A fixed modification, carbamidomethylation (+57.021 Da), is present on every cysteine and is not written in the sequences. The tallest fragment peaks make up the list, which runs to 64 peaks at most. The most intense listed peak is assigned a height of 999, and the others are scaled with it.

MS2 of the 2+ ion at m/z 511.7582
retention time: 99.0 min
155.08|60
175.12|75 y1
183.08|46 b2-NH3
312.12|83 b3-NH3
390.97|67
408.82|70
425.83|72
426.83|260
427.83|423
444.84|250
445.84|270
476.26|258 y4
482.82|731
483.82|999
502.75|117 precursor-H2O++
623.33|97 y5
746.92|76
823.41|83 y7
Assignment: QAEAFGLMR, very strong, 99%
Modifications: none
Formula: C44H71N13O13S
Monoisotopic mass: 1021.5015 Da
Explained intensity: 19%
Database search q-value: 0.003
Observed mass: 1021.502 Da
Order not fixed by the main ion series: Q1-A2, E3-A4, G6-M8

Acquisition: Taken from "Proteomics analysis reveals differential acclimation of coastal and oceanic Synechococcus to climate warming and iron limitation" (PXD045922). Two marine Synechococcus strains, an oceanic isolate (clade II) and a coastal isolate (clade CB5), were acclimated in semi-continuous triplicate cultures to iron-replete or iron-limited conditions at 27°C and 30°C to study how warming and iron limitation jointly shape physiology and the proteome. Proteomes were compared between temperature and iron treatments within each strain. Experimental condition: organism: Synechococcus sp; material: cells; medium: Aquil synthetic seawater. Protease used: trypsin. Measurements were performed with Q Exactive as the instrument.